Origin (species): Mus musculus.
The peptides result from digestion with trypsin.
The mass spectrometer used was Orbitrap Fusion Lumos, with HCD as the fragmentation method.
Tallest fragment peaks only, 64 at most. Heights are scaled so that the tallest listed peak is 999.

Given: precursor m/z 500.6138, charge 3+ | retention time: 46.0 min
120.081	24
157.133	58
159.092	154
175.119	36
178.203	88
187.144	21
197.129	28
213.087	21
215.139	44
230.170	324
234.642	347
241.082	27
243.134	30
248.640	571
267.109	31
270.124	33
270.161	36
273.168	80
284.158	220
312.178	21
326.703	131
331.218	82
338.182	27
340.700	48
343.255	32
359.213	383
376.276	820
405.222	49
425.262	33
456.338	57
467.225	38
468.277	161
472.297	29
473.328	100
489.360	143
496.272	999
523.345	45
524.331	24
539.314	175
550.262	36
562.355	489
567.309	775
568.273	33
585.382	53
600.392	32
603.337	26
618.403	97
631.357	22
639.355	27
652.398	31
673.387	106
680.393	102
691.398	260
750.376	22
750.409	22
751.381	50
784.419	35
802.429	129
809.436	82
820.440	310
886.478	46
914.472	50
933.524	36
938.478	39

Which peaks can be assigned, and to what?
159.092: imm. W, 215.139: internal-IE-28, 230.170: intact tag, 243.134: internal-IE, 248.640: b2^2, 273.168: y2-17^2, 284.158: b3^2, 331.218: a1, 340.700: b4^2, 359.213: b1, 376.276: y1, 405.222: b5^2, 468.277: a2, 496.272: b2, 539.314: a3, 562.355: y2, 567.309: b3, 652.398: a4, 673.387: y3-18, 680.393: b4, 691.398: y3, 802.429: y4-18, 809.436: b5, 820.440: y4, 933.524: y5, 938.478: b6

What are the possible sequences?
[TMT6plex]-EHAIEEWK[TMT6plex]
Est. probability: 99%

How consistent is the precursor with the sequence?
With a calculated m/z of 500.6135, the error comes to +0.7 ppm.